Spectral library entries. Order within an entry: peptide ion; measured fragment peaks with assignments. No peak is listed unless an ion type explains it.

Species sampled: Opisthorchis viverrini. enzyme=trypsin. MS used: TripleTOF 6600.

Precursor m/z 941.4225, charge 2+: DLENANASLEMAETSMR
[201.12]=14 a2
[229.12]=20 b2
[340.15]=13 b3-H2O
[494.24]=13 y4
[526.22]=13 b5-NH3
[543.24]=33 b5
[623.27]=27 y5
[694.32]=32 y6
[728.32]=20 b7
[798.34]=22 b8-NH3
[825.35]=29 y7
[827.37]=11 y15++
[928.45]=13 b9
[1067.47]=21 y9
[1154.54]=100 y10
[1225.55]=13 y11
[1321.60]=13 y12-H2O
[1339.61]=40 y12
[1410.62]=13 y13
Reliability: 99%

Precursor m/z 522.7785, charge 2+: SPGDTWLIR
[175.12]=17 y1
[185.09]=25 b2
[242.12]=5 b3
[270.11]=6 internal-PGD
[288.20]=5 y2
[357.15]=14 b4
[401.29]=10 y3
[458.19]=6 b5
[470.26]=9 y8-H2O++
[514.26]=6 parent-NH3++
[587.37]=20 y4
[688.42]=19 y5
[803.46]=18 y6
[860.46]=71 y7
[957.51]=100 y8
Reliability: 99%

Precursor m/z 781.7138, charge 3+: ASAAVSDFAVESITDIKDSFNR
[212.11]=89 b3-H2O
[230.11]=72 b3
[301.15]=100 b4
[400.23]=44 b5
[638.29]=44 y5
[797.91]=56 y14++
[871.43]=56 y15++
[928.95]=72 y16++
[972.47]=88 y17++
[994.48]=39 y8
[1022.02]=89 y18++
[1057.54]=56 y19++
[1093.04]=39 y20++
[1095.53]=57 y9
[1295.67]=70 y11
[1424.69]=50 y12
[1523.77]=74 y13
Reliability: 99%